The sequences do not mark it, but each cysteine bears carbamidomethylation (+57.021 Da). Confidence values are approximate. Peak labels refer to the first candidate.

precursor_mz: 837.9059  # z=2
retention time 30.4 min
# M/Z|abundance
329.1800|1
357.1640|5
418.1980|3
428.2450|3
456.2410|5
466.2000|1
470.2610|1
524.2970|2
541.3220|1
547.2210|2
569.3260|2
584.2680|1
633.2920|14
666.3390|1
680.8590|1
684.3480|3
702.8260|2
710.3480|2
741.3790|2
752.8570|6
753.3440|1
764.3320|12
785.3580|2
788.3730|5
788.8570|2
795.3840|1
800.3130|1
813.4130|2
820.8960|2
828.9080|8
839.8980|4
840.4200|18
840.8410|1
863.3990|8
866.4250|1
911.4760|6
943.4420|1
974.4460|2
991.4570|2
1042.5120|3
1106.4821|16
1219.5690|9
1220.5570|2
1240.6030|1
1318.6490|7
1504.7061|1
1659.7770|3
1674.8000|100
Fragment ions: 418.1980: y4; 428.2450: a5; 456.2410: b5; 569.3260: b6; 633.2920: y6; 666.3390: b7-H2O; 684.3480: b7; 752.8570: y14++; 764.3320: y7; 788.3730: y15++; 795.3840: b8-NH3; 828.9080: p-H2O++; 863.3990: y8; 911.4760: b9; 974.4460: y9-NH3; 991.4570: y9; 1042.5120: b10; 1106.4821: y10; 1219.5690: y11; 1318.6490: y12; 1504.7061: y14; 1674.8000: p
Candidate sequences: {"VAGEVIDQVMSQAGDR": "99%"}
Mass error: -4.2 ppm
Explained intensity: 77%
From protein: Carrier domain-containing protein (PDIGIT_LOCUS15739, A0A9W4XVL8)
Residues: 7258-7273
Neutral mass: 1673.797 Da

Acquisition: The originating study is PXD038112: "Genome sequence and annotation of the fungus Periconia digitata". Taxonomy: Periconia digitata. Sample details: strain: Y3 (CNCM I-4278); material: mycelium. The peptides come from proteins digested with trypsin. Analysis was carried out on timsTOF Pro.